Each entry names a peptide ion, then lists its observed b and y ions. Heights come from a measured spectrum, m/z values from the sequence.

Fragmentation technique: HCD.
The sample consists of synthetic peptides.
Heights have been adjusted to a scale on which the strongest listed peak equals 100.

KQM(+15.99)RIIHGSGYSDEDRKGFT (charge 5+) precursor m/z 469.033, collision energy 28
527.744 [100][y9^2+]  426.714 [70][y7^2+]  637.786 [70][y11^2+]  120.066 [49][y1]  304.679 [43][y5^2+]  362.193 [43][y6^2+]
562.803 [35][b10^2+]  609.275 [30][y10^2+]  681.302 [27][y12^2+]  308.513 [24][b7^3+]  497.245 [24][b13^3+]  709.813 [22][y13^2+]
644.335 [19][b11^2+]  745.364 [19][b13^2+]  356.531 [16][b9^3+]  484.228 [16][y8^2+]  327.520 [14][b8^3+]  375.538 [14][b10^3+]
393.736 [11][b6^2+]  723.378 [11][y6]  490.777 [8][b8^2+]  519.231 [8][y14^3+]  608.352 [8][y5]  267.134 [5][y2]
454.537 [5][y12^3+]  458.903 [5][b12^3+]  534.293 [5][b9^2+]  687.851 [5][b12^2+]  786.465 [5][b6]  852.421 [5][y7]
1054.480 [5][y9]  352.165 [3][y9^3+]  406.519 [3][y10^3+]

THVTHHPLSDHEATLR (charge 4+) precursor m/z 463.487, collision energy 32
569.796 [100][y10^2+]  460.288 [68][y4]  239.114 [60][b2]  589.330 [49][y5]  521.270 [30][y9^2+]  464.728 [29][y8^2+]
338.182 [27][b3]  928.448 [27][y8]  576.289 [26][b5]  563.275 [25][b10^2+]  389.251 [22][y3]  363.698 [21][y6^2+]
380.200 [19][y10^3+]  538.278 [18][y14^3+]  175.119 [17][y1]  726.389 [17][y6]  638.326 [14][y11^2+]  357.178 [13][b6^2+]
421.212 [12][y7^2+]  425.886 [12][y11^3+]  471.573 [12][y12^3+]  439.230 [9][b4]  505.255 [9][y13^3+]  713.348 [9][b6]
1041.532 [8][y9]  288.203 [6][y2]  421.539 [6][b11^3+]  841.416 [6][y7]  631.805 [5][b11^2+]  1138.585 [5][y10]
464.553 [4][b12^3+]  288.648 [3][b5^2+]  583.964 [3][y15^3+]  1125.544 [3][b10]  706.855 [1][y12^2+]  757.379 [1][y13^2+]

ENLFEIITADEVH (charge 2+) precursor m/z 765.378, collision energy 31
244.093 [100][b2]  784.384 [76][y7]  671.299 [70][y6]  156.077 [65][y1]  357.177 [57][b3]  1026.510 [48][y9]
897.468 [47][y8]  1173.579 [37][y10]  570.252 [31][y5]  255.145 [25][y2]  499.215 [20][y4]  633.288 [15][b5]
504.245 [14][b4]  384.188 [13][y3]  746.372 [9][b6]  1286.663 [7][y11]  587.293 [3][y10^2+]

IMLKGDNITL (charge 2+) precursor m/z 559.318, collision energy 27
885.486 [100][b8]  233.150 [89][y2]  772.402 [50][b7]  493.771 [37][b9^2+]  873.504 [35][y8]  245.132 [20][b2]
986.534 [18][b9]  132.102 [17][y1]  443.247 [11][b8^2+]  1004.544 [10][y9]  386.705 [6][b7^2+]  760.420 [6][y7]
358.216 [4][b3]  658.359 [3][b6]  486.311 [2][b4]

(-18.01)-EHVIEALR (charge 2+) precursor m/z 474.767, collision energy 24
249.098 [100][b2]  601.367 [96][y5]  348.167 [91][b3]  488.283 [82][y4]  700.435 [54][y6]  359.240 [30][y3]
461.251 [30][b4]  590.293 [17][b5]  175.119 [11][y1]  288.203 [9][y2]  661.330 [7][b6]  419.251 [3][y7^2+]
774.414 [2][b7]

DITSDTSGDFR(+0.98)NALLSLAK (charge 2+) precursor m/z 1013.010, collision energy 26
418.266 [100][y4]  829.514 [62][y8]  531.350 [56][y5]  1305.716 [56][y12]  1392.748 [49][y13]  898.955 [47][y17^2+]
633.273 [46][b6]  229.118 [39][b2]  218.150 [37][y2]  330.166 [35][b3]  1133.668 [32][y10]  331.234 [31][y3]
644.434 [31][y6]  986.599 [29][y9]  848.431 [23][y16^2+]  715.471 [21][y7]  1493.796 [21][y14]  532.225 [19][b5]
892.353 [16][b9]  1248.695 [16][y11]  1039.422 [14][b10]  1608.823 [14][y15]  720.305 [13][b7]  147.113 [12][y1]
747.402 [9][y14^2+]  417.198 [8][b4]  1381.587 [7][b13]  1695.855 [7][y16]  777.326 [5][b8]  804.915 [5][y15^2+]
1607.755 [5][b15]  696.878 [4][y13^2+]  1196.507 [4][b11]  955.497 [3][y18^2+]  1310.550 [3][b12]  1796.902 [2][y17]

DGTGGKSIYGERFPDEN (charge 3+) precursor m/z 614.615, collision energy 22
855.392 [100][b16^2+]  133.061 [85][y1]  603.273 [46][b7]  684.831 [32][b13^2+]  790.871 [31][b15^2+]  784.871 [23][y14^2+]
611.297 [21][b12^2+]  716.357 [21][b8]  474.183 [19][y4]  963.417 [14][y8]  274.103 [12][b3]  563.744 [11][y9^2+]
621.251 [9][y5]  302.140 [8][b7^2+]  835.394 [8][y15^2+]  262.103 [7][y2]  173.056 [6][b2]  733.357 [5][b14^2+]
777.353 [5][y6]  482.212 [4][y8^2+]  756.360 [4][y13^2+]  377.130 [3][y3]  440.214 [3][b9^2+]  879.421 [3][b9]
906.395 [3][y7]  1126.480 [3][y9]  331.125 [2][b4]  468.725 [2][b10^2+]  516.241 [1][b6]